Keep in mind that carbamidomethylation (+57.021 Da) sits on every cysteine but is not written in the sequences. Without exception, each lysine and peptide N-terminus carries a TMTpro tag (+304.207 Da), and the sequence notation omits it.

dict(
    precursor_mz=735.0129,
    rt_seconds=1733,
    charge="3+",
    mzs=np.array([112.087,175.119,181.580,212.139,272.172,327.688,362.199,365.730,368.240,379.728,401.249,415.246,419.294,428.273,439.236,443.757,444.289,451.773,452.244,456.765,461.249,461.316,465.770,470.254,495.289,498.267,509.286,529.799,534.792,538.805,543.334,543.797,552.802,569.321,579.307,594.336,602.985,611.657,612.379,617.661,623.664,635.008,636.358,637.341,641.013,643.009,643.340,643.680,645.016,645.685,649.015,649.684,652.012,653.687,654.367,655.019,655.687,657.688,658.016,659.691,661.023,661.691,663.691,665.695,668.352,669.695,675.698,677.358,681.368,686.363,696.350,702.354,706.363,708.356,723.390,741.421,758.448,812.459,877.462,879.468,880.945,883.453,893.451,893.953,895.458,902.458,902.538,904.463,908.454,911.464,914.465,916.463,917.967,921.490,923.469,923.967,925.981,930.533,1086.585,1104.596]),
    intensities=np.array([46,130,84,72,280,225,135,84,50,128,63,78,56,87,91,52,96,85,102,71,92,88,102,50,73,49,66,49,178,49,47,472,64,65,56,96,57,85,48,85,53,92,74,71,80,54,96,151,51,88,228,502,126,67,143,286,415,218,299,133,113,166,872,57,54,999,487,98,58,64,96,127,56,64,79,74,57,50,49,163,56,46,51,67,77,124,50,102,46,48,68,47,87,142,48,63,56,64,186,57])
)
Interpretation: RPAEATSS[+79.9663]PTS[+79.9663]PERPR
Confidence: 95%
Could also be: none in contention
Monoisotopic mass: 2202.0156 Da
Bonds covered: 9 of 15
Species: Homo sapiens
Residues the ladder does not order: P2-E4, S8-S11, P12-E13
Identified fragments: b8-H3PO4 2+ (543.797); y2 (272.172); y5 2+ (327.688); b8-H3PO4 (1086.585); y5 (654.367); y8-H3PO4 (921.490); y6-H3PO4 2+ (362.199); y1 (175.119); b4 2+ (379.728); precursor-H3PO4 3+ (702.354); b6 2+ (465.770); y8-H3PO4 2+ (461.249); b1 (461.316); y3 (428.273); y6-H3PO4 (723.390); b5 2+ (415.246); y5-H2O (636.358); b4-NH3 (741.421); y5-NH3 (637.341); b6-H2O 2+ (456.765); b7 2+ (509.286); b6 (930.533); b4 (758.448); a6 (902.538); b5-NH3 (812.459); b3-NH3 (612.379); R-NH3 immonium (112.087)

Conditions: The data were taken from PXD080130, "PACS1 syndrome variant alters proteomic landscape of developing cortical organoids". Sample organism: Homo sapiens. The sample: material: cortical organoids. Digest: trypsin. Mass spectrometer: Orbitrap Fusion Lumos. Fragmentation method: HCD.